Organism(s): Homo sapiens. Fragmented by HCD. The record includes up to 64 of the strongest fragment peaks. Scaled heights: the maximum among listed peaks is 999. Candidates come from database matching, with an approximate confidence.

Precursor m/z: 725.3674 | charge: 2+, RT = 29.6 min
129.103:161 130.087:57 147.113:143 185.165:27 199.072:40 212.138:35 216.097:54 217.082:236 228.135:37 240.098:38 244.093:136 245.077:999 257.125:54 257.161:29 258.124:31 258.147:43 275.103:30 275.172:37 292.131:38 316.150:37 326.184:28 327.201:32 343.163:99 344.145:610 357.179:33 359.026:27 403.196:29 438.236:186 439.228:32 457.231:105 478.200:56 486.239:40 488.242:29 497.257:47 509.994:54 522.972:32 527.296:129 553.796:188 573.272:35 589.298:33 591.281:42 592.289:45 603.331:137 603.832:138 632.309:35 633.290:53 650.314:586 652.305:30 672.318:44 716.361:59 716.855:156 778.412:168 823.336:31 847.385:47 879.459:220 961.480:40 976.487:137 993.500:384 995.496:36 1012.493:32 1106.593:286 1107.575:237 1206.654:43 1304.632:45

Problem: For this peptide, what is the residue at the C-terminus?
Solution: Lysine (K).

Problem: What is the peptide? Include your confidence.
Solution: N(deam)EVLNTKPDYQK
P(correct): 0.99

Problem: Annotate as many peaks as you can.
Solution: {"147.113": "y1", "275.172": "y2", "438.236": "y3", "650.314": "y5", "778.412": "y6", "879.459": "y7", "993.500": "y8", "497.257": "y8(2+)", "1106.593": "y9", "553.796": "y9(2+)", "603.331": "y10(2+)", "245.077": "b2", "344.145": "b3", "457.231": "b4", "672.318": "b6", "1012.493": "b9", "652.305": "b11(2+)", "129.103": "y1-H2O", "130.087": "y1-NH3", "257.161": "y2-H2O", "258.147": "y2-NH3", "632.309": "y5-H2O", "633.290": "y5-NH3", "488.242": "y8-H2O(2+)", "217.082": "a2", "316.150": "a3", "716.361": "precursor-H2O(2+)", "716.855": "precursor-NH3(2+)", "216.097": "internal NT", "228.135": "internal LN", "292.131": "internal YQ", "327.201": "internal VLN", "603.832": "y10(2+) 13C"}

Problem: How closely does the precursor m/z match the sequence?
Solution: The m/z should be 725.3646 in theory, so the error is +3.8 ppm.

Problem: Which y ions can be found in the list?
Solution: y1, y2, y3, y5, y6, y7, y8, y9 and y10.

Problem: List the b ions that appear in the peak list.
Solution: b2, b3, b4, b6, b9 and b11.

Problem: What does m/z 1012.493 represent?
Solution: The peak at m/z 1012.493 belongs to b9, i.e. the first 9 residues (NEVLNTKPD), charge 1+.